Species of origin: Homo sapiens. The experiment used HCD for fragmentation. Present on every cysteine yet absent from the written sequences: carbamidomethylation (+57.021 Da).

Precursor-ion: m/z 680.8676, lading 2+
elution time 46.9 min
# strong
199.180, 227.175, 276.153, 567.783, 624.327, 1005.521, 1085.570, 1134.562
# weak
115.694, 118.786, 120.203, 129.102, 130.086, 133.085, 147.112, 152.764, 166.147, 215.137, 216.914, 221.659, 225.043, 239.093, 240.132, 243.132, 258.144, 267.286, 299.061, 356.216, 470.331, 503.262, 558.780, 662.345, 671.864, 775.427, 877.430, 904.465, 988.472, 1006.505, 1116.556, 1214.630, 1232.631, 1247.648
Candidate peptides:
#1 ILETELRTEEK (firm, 99%)
Modifications: none
Mass error: -2.9 ppm
Share of listed intensity explained: 89%
Backbone bonds with an ion: 8 of 10
Protein match: Glucocorticoid modulatory element-binding protein 1 (GMEB1, Q9Y692)
Position in protein: 541-551
Protein's organism: Homo sapiens
Measured neutral mass: 1359.721 Da
Order not fixed by the main ion series: R7-E9
Fragment assignments:
129.102 y1-H2O+
130.086 y1-NH3+
147.112 y1+
199.180 a2+
215.137 int LE-CO
227.175 b2+
243.132 int LE
258.144 y2-H2O+
276.153 y2+
356.216 b3+
503.262 y8++
558.780 y9-H2O++
567.783 y9++
624.327 y10++
662.345 y5+
671.864 prec-H2O++
775.427 y6+
904.465 y7+
1005.521 y8+
1085.570 b9+
1116.556 y9-H2O+
1134.562 y9+
1214.630 b10+
1247.648 y10+